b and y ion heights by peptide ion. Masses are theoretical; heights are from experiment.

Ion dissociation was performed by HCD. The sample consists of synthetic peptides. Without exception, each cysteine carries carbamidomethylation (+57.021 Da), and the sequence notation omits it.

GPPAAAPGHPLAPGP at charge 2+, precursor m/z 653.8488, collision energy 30
116.071 [3] <y_1>
155.081 [23] <b_2>
252.134 [12] <b_3>
323.171 [17] <b_4>
394.208 [31] <b_5>
421.730 [2] <y_9++>
465.246 [60] <b_6>
562.298 [2] <b_7>
576.812 [3] <y_13++>
619.320 [1] <b_8>
625.338 [7] <y_14++>
688.378 [6] <y_7>
745.399 [7] <y_8>
842.452 [100] <y_9>
913.489 [25] <y_10>
984.526 [13] <y_11>
1055.563 [8] <y_12>
1152.616 [32] <y_13>

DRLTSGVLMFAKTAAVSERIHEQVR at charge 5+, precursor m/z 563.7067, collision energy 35
175.119 [43] <y_1>
243.637 [2] <b_4++>
272.135 [6] <b_2>
274.187 [3] <y_2>
313.182 [1] <y_7+++>
315.664 [3] <b_6++>
334.677 [2] <y_5++>
356.197 [2] <y_8+++>
365.198 [5] <b_7++>
385.219 [9] <b_3>
402.246 [12] <y_3>
418.230 [5] <y_10+++>
421.740 [4] <b_8++>
465.588 [2] <y_12+++>
469.270 [8] <y_7++>
486.267 [9] <b_4>
499.271 [4] <y_13+++>
531.289 [10] <y_4>
533.791 [7] <y_8++>
541.969 [25] <y_14+++>
565.648 [17] <y_15+++>
573.299 [6] <b_5>
577.307 [51] <y_9++>
614.671 [65] <y_16+++>
626.841 [25] <y_10++>
630.321 [93] <b_6>
658.351 [64] <y_17+++>
662.360 [36] <y_11++>
668.347 [6] <y_5>
696.046 [29] <y_18+++>
697.879 [49] <y_12++>
710.884 [2] <b_13++>
716.393 [3] <b_20+++>
729.389 [80] <b_7>
746.403 [2] <b_14++>
748.402 [100] <y_13++>
812.450 [29] <y_14++>
842.473 [23] <b_8>
847.968 [32] <y_15++>
848.464 [30] <y_23+++>
921.503 [17] <y_16++>
973.514 [5] <b_9>
987.023 [3] <y_17++>

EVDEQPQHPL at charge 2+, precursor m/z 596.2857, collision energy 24
132.102 [14] <y_1>
229.118 [13] <b_2>
229.155 [12] <y_2>
344.145 [6] <b_3>
366.214 [12] <y_3>
473.188 [5] <b_4>
591.325 [100] <y_5>
601.246 [10] <b_5>
719.383 [10] <y_6>
963.453 [30] <y_8>

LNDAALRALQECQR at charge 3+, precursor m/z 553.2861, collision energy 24
175.119 [1] <y_1>
228.134 [15] <b_2>
343.161 [8] <b_3>
413.233 [2] <b_8++>
463.208 [1] <y_3>
530.769 [8] <y_8++>
587.311 [18] <y_9++>
592.251 [4] <y_4>
622.830 [44] <y_10++>
658.349 [31] <y_11++>
715.862 [100] <y_12++>
720.309 [6] <y_5>
772.884 [57] <y_13++>

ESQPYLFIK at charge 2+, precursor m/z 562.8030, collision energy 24
147.113 [7] <y_1>
217.082 [2] <b_2>
260.197 [6] <y_2>
345.140 [3] <b_3>
390.736 [21] <y_6++>
407.265 [14] <y_3>
454.766 [2] <y_7++>
520.349 [7] <y_4>
683.413 [6] <y_5>
780.465 [100] <y_6>
908.524 [4] <y_7>

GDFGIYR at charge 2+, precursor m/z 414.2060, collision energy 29
173.056 [8] <b_2>
175.119 [11] <y_1>
320.124 [2] <b_3>
328.182 [13] <y_5++>
338.182 [30] <y_2>
377.146 [3] <b_4>
451.266 [24] <y_3>
508.288 [100] <y_4>
655.356 [30] <y_5>

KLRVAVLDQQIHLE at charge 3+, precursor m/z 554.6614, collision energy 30
148.060 [24] <y_1>
242.186 [1] <b_2>
249.182 [1] <b_4++>
261.145 [41] <y_2>
284.700 [16] <b_5++>
334.234 [82] <b_6++>
384.206 [11] <y_6++>
390.776 [87] <b_7++>
398.203 [89] <y_3>
398.287 [3] <b_3>
441.719 [12] <y_7++>
448.290 [100] <b_8++>
497.356 [5] <b_4>
498.261 [14] <y_8++>
511.287 [47] <y_4>
512.319 [32] <b_9++>
568.393 [25] <b_5>
576.348 [39] <b_10++>
632.890 [25] <b_11++>
639.346 [41] <y_5>
667.461 [81] <b_6>
701.420 [41] <b_12++>
710.899 [7] <y_12++>
757.962 [6] <b_13++>
767.405 [47] <y_6>
780.545 [26] <b_7>
882.432 [77] <y_7>
895.572 [22] <b_8>
995.516 [19] <y_8>
1023.631 [6] <b_9>
1151.690 [2] <b_10>
1264.774 [2] <b_11>

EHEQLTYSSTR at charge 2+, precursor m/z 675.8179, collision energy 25
175.119 [6] <y_1>
267.109 [83] <b_2>
363.199 [11] <y_3>
396.151 [39] <b_3>
450.231 [33] <y_4>
524.210 [22] <b_4>
611.297 [50] <y_10++>
613.294 [39] <y_5>
637.294 [22] <b_5>
714.342 [89] <y_6>
738.342 [6] <b_6>
827.426 [50] <y_7>
955.484 [61] <y_8>
1084.527 [100] <y_9>

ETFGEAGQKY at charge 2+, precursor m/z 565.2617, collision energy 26
182.081 [24] <y_1>
231.098 [26] <b_2>
310.176 [40] <y_2>
376.682 [3] <y_7++>
378.166 [3] <b_3>
435.187 [3] <b_4>
438.235 [4] <y_3>
450.217 [39] <y_8++>
495.256 [50] <y_4>
500.740 [4] <y_9++>
564.230 [4] <b_5>
566.293 [80] <y_5>
695.336 [26] <y_6>
752.357 [100] <y_7>
820.347 [4] <b_8>
899.426 [88] <y_8>
948.442 [3] <b_9>
1000.473 [6] <y_9>

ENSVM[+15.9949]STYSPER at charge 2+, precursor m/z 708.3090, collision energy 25
175.119 [6] <y_1>
244.093 [12] <b_2>
304.162 [2] <y_2>
331.125 [13] <b_3>
401.214 [50] <y_3>
430.193 [7] <b_4>
488.246 [52] <y_4>
493.716 [10] <y_8++>
543.250 [8] <y_9++>
577.229 [6] <b_5>
586.766 [6] <y_10++>
643.788 [3] <y_11++>
651.310 [40] <y_5>
664.261 [2] <b_6>
752.357 [28] <y_6>
839.389 [85] <y_7>
986.425 [100] <y_8>
1015.404 [2] <b_9>
1085.493 [16] <y_9>
1172.525 [22] <y_10>

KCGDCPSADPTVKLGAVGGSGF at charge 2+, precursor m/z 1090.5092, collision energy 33
166.086 [6] <y_1>
223.108 [9] <y_2>
289.133 [16] <b_2>
310.140 [5] <y_3>
346.154 [6] <b_3>
367.161 [5] <y_4>
424.183 [13] <y_5>
461.181 [31] <b_4>
523.251 [11] <y_6>
594.288 [5] <y_7>
595.234 [3] <b_11++>
621.212 [25] <b_5>
651.310 [6] <y_8>
718.265 [4] <b_6>
764.394 [11] <y_9>
765.358 [4] <b_14++>
793.869 [7] <b_15++>
805.297 [7] <b_7>
829.387 [7] <b_16++>
876.334 [16] <b_8>
878.921 [7] <b_17++>
892.489 [37] <y_10>
979.459 [3] <b_20++>
991.361 [100] <b_9>
1288.530 [22] <b_12>
1416.625 [4] <b_13>

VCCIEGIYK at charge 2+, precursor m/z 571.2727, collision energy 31
147.113 [13] <y_1>
260.106 [34] <b_2>
310.176 [25] <y_2>
420.137 [8] <b_3>
423.260 [4] <y_3>
441.723 [3] <y_7++>
480.282 [27] <y_4>
521.738 [58] <y_8++>
609.324 [30] <y_5>
722.408 [35] <y_6>
882.439 [100] <y_7>
1042.470 [30] <y_8>

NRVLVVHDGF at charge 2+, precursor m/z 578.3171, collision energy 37
166.086 [31] <y_1>
223.108 [7] <y_2>
271.151 [7] <b_2>
338.135 [5] <y_3>
370.220 [4] <b_3>
409.753 [7] <b_7++>
467.267 [9] <b_8++>
475.194 [22] <y_4>
483.304 [16] <b_4>
495.778 [6] <b_9++>
574.262 [2] <y_5>
582.372 [59] <b_5>
673.330 [2] <y_6>
681.441 [100] <b_6>
818.500 [11] <b_7>